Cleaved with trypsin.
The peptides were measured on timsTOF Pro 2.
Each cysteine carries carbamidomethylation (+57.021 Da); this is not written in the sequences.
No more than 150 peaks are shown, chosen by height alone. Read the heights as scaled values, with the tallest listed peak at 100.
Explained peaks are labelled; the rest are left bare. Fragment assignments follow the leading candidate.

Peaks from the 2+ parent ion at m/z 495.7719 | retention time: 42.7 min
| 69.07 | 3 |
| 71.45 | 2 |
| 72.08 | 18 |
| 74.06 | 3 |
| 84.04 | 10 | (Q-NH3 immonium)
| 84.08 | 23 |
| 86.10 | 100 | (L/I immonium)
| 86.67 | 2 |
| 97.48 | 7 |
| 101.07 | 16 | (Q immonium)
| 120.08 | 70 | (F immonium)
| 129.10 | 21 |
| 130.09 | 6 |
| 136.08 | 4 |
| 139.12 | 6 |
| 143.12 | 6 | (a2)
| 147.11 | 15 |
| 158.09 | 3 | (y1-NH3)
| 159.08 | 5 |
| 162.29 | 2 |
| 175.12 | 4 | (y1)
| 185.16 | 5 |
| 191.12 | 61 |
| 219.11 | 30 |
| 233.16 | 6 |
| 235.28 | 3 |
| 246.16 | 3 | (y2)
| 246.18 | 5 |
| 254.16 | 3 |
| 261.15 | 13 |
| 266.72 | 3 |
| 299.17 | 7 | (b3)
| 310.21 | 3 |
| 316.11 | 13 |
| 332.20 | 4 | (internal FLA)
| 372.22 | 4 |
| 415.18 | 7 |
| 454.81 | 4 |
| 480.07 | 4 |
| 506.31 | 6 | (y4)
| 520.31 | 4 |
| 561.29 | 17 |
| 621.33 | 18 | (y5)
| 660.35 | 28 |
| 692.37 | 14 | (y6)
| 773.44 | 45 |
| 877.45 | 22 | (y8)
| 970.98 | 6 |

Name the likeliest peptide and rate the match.
1. IGQADFLAR (confident, 99%)

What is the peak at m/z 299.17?
That peak, m/z 299.17, is b3: the first 3 residues (IGQ), charge 1+.

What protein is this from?
Uncharacterized protein (GSPATT00036290001, A0C8N8), residues 62 to 70.

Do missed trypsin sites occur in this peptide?
No missed sites.